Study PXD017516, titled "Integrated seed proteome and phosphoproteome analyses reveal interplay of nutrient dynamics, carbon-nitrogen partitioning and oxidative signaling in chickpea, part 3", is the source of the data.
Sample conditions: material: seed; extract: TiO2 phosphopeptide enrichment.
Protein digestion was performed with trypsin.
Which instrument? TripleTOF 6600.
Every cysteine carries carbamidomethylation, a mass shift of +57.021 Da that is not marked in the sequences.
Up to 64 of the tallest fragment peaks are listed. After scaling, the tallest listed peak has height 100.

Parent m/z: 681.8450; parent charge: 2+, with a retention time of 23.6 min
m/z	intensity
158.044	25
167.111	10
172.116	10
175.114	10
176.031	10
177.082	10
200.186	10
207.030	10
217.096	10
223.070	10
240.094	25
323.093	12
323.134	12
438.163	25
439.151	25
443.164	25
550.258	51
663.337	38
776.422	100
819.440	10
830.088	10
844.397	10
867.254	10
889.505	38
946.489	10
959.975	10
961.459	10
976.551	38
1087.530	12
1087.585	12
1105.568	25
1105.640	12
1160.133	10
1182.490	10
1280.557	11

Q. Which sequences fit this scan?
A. EQESLLLNSSSR (99%)

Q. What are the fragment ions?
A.
- y(5), 550.258
- y(6), 663.337
- y(7), 776.422
- y(8), 889.505
- y(9), 976.551
- y(10), 1105.568
- y(10)-H2O, 1087.585
- b(2)-H2O, 240.094

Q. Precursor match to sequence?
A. Error in ppm: -2.4 (calculated m/z 681.8466).

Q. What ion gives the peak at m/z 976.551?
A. At m/z 976.551 the ion is y(9), which denotes the last 9 residues (SLLLNSSSR), charge 1+.

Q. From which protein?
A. Phosphoacetylglucosamine mutase (LOC101497578, A0A1S2YY20), residues 4 to 15.

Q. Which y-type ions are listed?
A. y5, y6, y7, y8, y9 and y10.